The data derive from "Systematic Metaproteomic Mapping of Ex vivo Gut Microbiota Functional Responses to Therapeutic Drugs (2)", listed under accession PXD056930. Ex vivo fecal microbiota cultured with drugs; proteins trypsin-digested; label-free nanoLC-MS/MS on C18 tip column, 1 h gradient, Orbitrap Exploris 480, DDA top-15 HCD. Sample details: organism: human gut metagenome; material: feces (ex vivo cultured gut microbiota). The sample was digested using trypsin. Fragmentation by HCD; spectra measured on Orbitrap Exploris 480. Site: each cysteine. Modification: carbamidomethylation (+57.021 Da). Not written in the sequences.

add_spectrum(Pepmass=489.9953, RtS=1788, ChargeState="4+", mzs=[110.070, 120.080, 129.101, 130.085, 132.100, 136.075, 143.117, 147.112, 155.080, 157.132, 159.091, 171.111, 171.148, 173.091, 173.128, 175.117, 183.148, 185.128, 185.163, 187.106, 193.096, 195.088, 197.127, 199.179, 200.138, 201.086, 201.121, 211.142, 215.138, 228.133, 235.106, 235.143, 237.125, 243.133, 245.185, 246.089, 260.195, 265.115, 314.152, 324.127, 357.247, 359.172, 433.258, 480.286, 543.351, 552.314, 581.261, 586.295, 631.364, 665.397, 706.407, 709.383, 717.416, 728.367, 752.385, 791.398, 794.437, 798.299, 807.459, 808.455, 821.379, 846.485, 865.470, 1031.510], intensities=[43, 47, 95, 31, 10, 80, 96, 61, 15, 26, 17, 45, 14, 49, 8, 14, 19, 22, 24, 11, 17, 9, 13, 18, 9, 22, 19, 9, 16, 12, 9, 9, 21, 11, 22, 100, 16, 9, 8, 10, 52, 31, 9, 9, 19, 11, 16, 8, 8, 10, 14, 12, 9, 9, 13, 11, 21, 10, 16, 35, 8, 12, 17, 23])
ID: AEMGLHDEDISKEEILK (confidence 90%)
PTMs: none | Elemental formula: C83H137N21O31S | Theoretical neutral mass: 1955.9510 Da | Bonds covered: 7 of 16 | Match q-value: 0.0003 | Observed mass: 1955.952 Da | Residues the ladder does not order: A1-E2, M3-L5, H6-D9, S11-K12, E13-I15
Annotation: y1 +K at 147.112; y2 +L at 260.195; y5 +EEI at 631.364; y7 +SK at 846.485; y8 2+ +I at 480.286; y12 2+ at 728.367; y15 3+ +MGL at 586.295; b2 +AE at 201.086; y1-H2O at 129.101; y1-NH3 at 130.085; a2 at 173.091; imm(H) at 110.070